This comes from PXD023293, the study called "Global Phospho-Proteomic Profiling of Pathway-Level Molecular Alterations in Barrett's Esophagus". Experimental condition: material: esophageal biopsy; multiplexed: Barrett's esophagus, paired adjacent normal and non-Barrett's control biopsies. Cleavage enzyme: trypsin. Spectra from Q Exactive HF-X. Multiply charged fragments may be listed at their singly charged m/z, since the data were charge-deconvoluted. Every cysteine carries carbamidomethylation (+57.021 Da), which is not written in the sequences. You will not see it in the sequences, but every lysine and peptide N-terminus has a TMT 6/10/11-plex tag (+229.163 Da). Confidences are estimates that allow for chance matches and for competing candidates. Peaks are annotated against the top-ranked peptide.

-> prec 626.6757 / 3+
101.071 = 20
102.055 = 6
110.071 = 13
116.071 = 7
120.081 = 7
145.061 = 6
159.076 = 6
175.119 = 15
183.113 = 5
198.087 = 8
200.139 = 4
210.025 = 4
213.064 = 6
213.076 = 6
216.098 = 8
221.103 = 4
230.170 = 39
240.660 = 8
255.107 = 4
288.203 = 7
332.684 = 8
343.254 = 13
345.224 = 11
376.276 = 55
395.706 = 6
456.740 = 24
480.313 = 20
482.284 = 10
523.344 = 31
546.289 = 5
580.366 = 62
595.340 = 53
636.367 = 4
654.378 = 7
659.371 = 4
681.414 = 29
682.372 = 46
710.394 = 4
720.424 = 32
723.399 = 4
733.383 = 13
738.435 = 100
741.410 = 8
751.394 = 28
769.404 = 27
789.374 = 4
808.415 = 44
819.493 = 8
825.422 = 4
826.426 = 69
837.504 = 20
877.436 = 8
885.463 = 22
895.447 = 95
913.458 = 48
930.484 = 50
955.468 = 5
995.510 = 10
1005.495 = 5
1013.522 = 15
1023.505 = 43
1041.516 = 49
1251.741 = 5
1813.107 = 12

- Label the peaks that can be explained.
  101.07	Imm-Q
110.07	Imm-H
120.08	Imm-F
145.06	int SG
159.08	int GT
198.09	int SQ-H2O
216.10	int SQ
230.17	whole tag
240.66	b2^2
332.68	b4-H2O^2
343.25	b1
376.28	y1
480.31	b2
523.34	y2
580.37	y3
595.34	b3
654.38	a4
681.41	y4
682.37	b4
720.42	y5-H2O
738.44	y5
741.41	a5
751.39	b5-H2O
769.40	b5
808.42	b6-H2O
819.49	y6-H2O
826.43	b6
837.50	y6
885.46	a7
895.45	b7-H2O
913.46	b7
1013.52	a8
1023.51	b8-H2O
1041.52	b8

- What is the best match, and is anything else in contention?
  1) LHDSSGSQVGTGFK (0.99)